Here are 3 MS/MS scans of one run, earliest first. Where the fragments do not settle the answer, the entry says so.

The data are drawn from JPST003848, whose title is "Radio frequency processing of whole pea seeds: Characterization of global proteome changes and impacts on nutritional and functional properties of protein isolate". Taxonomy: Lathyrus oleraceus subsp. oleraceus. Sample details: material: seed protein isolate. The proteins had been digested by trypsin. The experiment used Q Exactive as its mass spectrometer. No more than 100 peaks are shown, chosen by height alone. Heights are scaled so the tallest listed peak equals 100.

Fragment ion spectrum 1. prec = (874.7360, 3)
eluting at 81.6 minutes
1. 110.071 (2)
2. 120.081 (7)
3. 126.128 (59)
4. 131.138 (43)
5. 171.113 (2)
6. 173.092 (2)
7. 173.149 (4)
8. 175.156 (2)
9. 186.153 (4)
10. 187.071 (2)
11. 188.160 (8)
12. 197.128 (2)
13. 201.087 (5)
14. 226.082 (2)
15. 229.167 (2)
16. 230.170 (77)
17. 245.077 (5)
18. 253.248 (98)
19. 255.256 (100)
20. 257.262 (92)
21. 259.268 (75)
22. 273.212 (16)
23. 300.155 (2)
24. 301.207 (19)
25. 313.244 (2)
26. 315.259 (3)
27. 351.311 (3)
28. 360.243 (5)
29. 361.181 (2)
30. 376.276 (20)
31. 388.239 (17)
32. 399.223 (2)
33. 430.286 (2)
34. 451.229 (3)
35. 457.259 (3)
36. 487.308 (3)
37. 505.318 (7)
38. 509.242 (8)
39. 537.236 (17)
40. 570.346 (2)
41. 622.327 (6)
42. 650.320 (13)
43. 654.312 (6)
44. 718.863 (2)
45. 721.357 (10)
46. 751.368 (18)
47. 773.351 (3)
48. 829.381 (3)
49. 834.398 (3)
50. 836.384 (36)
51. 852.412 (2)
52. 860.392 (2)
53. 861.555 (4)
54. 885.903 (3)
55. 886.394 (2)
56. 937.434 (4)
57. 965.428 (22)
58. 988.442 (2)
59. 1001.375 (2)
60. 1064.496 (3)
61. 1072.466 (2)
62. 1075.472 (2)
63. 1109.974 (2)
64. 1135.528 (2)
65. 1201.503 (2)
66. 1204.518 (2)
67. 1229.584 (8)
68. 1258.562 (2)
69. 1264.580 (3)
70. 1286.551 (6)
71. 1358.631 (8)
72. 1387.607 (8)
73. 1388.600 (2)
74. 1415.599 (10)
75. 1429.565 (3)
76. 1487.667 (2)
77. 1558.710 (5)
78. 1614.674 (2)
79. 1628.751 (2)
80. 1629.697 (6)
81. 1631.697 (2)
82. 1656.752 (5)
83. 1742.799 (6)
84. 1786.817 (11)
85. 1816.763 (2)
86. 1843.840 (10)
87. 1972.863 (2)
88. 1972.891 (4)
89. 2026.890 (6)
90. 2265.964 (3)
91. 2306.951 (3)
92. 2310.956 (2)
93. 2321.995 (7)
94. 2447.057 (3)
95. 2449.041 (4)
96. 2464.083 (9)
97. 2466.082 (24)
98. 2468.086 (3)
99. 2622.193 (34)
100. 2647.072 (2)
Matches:
#1 [TMT6plex]-ASC[Methylthio]LADEVAEEIQNTPC[Methylthio]EK[TMT6plex] with a sodium ion in place of a proton (+21.982 Da); the site is not settled: 0.40
Precursor neutral mass: 2621.186 Da
Peak identities: 376.276 y1, 505.318 y2, 654.312 y3, 751.368 y4, 852.412 y5, 1358.631 y9, 1487.667 y10, 1558.710 y11, 1786.817 y13, 1972.891 y15, 2321.995 y18, 301.207 b1, 388.239 b2, 537.236 b3, 650.320 b4, 721.357 b5, 836.384 b6, 965.428 b7, 1064.496 b8, 1135.528 b9, 1264.580 b10, 1415.599 b11, 1656.752 b13, 487.308 y2-H2O, 834.398 y5-H2O, 273.212 a1, 360.243 a2, 509.242 a3, 622.327 a4, 937.434 a7, 1387.607 a11, 1628.751 a13, 2622.193 precursor, 300.155 int(LAD), 230.170 cleaved tag, 126.128 reporter ion, 131.138 reporter ion, 1388.600 a11 13C

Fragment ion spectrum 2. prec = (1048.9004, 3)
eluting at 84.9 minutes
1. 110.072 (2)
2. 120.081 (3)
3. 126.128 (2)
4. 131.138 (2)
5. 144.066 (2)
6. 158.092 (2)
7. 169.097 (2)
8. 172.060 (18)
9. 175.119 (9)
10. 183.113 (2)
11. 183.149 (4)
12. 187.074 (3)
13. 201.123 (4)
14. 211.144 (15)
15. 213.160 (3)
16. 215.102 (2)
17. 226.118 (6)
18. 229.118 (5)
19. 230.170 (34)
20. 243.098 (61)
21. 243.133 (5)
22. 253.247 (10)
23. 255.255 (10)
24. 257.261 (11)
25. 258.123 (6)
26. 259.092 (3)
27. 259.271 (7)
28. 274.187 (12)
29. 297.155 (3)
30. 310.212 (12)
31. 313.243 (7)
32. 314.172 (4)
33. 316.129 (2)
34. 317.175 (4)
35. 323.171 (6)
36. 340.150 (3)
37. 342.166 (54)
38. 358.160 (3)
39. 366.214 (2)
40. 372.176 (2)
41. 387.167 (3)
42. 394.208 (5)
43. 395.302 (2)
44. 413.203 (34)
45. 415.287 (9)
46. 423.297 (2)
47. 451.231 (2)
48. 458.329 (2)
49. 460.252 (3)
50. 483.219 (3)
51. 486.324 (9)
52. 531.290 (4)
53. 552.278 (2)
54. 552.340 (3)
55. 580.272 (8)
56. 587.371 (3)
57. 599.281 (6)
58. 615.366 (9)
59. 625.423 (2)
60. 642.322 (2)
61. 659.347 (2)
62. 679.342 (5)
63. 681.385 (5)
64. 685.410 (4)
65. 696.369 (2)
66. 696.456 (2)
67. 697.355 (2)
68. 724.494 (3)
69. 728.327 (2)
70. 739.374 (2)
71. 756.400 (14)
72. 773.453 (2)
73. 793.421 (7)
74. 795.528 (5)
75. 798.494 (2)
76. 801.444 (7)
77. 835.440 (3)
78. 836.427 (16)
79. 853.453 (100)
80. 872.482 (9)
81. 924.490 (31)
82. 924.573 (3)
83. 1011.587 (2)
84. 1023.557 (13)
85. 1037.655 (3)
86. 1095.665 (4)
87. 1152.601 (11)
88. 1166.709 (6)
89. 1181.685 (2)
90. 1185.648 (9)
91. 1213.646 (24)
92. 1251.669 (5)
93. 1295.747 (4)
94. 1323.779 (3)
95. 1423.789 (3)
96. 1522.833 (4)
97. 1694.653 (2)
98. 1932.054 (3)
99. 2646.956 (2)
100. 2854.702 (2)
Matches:
#1 [TMT6plex]-AAVAWEAGK[Succinyl]PLVIEEVEVAPPQAGEVR: 0.90
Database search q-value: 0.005 | Precursor neutral mass: 3143.679 Da | Residues the ladder does not order: A1-K9, P10-L11, I13-E15, G24-E25
Peak identities: 175.119 y1, 274.187 y2, 460.252 y4, 531.290 y5, 659.347 y6, 756.400 y7, 853.453 y8, 924.490 y9, 1023.557 y10, 1152.601 y11, 1251.669 y12, 1932.054 y18, 1213.646 b9, 1423.789 b11, 1522.833 b12, 158.092 y1-NH3, 642.322 y6-NH3, 739.374 y7-NH3, 835.440 y8-H2O, 836.427 y8-NH3, 1185.648 a9, 297.155 int(PQA), 310.212 int(PLV), 323.171 int(PPQ), 340.150 int(EEV-H2O), 358.160 int(EEV), 372.176 int(IEE), 387.167 int(AWE), 394.208 int(APPQ), 423.297 int(PLVI), 451.231 int(PPQAG), 483.219 int(PQAGE), 552.340 int(PLVIE), 580.272 int(PPQAGE), 681.385 int(PLVIEE), 230.170 cleaved tag, 126.128 reporter ion, 131.138 reporter ion

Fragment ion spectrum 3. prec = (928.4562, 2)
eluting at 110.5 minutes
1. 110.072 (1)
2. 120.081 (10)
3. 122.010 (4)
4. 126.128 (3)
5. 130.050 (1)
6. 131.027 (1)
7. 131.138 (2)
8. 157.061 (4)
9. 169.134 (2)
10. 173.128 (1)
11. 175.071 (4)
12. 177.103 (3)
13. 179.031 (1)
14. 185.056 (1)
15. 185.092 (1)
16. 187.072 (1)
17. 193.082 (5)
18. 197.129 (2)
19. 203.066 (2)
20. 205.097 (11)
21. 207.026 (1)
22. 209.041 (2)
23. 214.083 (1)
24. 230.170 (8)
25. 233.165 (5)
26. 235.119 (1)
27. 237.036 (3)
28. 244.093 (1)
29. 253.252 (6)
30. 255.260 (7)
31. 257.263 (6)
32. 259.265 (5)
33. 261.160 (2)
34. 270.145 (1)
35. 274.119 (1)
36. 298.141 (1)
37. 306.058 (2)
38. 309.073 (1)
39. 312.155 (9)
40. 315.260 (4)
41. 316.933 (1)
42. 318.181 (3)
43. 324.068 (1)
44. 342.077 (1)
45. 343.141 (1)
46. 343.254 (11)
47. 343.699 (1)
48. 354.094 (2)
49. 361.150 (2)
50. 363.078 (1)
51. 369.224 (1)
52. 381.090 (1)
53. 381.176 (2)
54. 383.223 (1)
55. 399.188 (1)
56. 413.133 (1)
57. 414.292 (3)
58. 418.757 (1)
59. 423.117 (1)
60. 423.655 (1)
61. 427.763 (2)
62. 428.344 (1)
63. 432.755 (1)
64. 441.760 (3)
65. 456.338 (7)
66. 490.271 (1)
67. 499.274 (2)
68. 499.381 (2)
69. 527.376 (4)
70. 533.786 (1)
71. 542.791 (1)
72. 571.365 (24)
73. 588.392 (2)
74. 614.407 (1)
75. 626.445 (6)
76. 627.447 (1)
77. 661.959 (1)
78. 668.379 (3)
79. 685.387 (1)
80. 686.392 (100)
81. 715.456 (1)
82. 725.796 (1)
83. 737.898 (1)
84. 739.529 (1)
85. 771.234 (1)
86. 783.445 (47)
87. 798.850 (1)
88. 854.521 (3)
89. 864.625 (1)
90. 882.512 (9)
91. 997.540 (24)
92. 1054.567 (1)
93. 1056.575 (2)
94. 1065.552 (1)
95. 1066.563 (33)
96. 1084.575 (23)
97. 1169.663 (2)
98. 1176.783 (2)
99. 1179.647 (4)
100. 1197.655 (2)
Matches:
#1 [+229.1629]-LLDDPVDSIIFGC[+45.9877]SS: 0.90
Precursor neutral mass: 1854.898 Da
Peak identities: 193.082 y2, 342.077 y3, 343.254 b1, 456.338 b2, 571.365 b3, 686.392 b4, 783.445 b5, 882.512 b6, 997.540 b7, 1084.575 b8, 1197.655 b9, 175.071 y2-H2O, 324.068 y3-H2O, 381.090 y4-H2O, 668.379 b4-H2O, 1066.563 b8-H2O, 1179.647 b9-H2O, 315.260 a1, 428.344 a2, 854.521 a6, 1056.575 a8, 1169.663 a9, 169.134 int(PV-CO), 177.103 int(FG-CO), 179.031 int(GC[+45.9877]-CO), 185.056 int(DS-H2O), 197.129 int(PV), 203.066 int(DS), 205.097 int(FG), 207.026 int(GC[+45.9877]), 209.041 int(C[+45.9877]S-CO), 233.165 int(IF-CO), 237.036 int(C[+45.9877]S), 261.160 int(IF), 312.155 int(DPV), 318.181 int(IFG), 354.094 int(FGC[+45.9877]), 399.188 int(PVDS), 120.081 imm. F, 230.170 cleaved tag, 126.128 reporter ion, 131.138 reporter ion